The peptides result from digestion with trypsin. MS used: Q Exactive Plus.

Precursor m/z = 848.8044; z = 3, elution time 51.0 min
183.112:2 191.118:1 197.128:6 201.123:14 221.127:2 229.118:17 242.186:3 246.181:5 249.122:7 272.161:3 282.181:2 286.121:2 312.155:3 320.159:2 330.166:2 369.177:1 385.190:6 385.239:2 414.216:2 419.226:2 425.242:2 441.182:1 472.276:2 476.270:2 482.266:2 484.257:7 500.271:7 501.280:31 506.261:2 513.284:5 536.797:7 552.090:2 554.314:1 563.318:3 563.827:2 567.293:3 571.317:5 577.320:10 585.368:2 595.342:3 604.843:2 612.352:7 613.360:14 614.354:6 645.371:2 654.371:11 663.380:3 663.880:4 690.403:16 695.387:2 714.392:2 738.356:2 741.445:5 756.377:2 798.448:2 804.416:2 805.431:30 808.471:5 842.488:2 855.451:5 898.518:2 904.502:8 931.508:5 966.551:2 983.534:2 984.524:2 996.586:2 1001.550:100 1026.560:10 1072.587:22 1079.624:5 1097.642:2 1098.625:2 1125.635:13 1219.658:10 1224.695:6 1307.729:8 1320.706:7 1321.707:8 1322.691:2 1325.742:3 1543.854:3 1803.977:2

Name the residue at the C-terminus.
Lysine (K)

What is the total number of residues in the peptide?
Residue count: 24.

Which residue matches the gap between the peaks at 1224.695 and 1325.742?
The match is threonine (T): gap 101.047, residue mass 101.048.

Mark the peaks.
246.18 [y2], 476.27 [y4], 577.32 [y5], 690.40 [y6], 805.43 [y7], 904.50 [y8], 1001.55 [y9], 501.28 [y9 2+], 1072.59 [y10], 536.80 [y10 2+], 1219.66 [y11], 1320.71 [y12], 1803.98 [y17], 1079.62 [y20 2+], 229.12 [b2], 330.17 [b3], 500.27 [b5], 613.36 [b6], 741.45 [b7], 1026.56 [b10], 1125.64 [b11], 563.32 [b11 2+], 1224.70 [b12], 1325.74 [b13], 663.38 [b13 2+], 1543.85 [b15], 983.53 [y9-H2O], 984.52 [y9-NH3], 312.16 [b3-H2O], 369.18 [b4-H2O], 482.27 [b5-H2O], 595.34 [b6-H2O], 554.31 [b11-H2O 2+], 1307.73 [b13-H2O], 654.37 [b13-H2O 2+], 201.12 [a2], 472.28 [a5], 1097.64 [a11], 197.13 [internal-PV], 221.13 [internal-TF-CO], 242.19 [internal-LK], 249.12 [internal-TF], 272.16 [internal-TGL], 286.12 [internal-PGM], 320.16 [internal-TFA], 385.19 [internal-PGMV], 414.22 [internal-KPGM], 419.23 [internal-VTFA], 425.24 [internal-PVN(+0.98)L], 484.26 [internal-PGMVV], 1321.71 [y12 isotope]

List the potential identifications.
VETGLLKPGMVVTFAPVN(+0.98)LTTEVK
Chance of being right: 99%
Competing matches: -

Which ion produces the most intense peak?
m/z 1001.550 is identified as y9, representing the last 9 residues (PVNLTTEVK), charge 1+.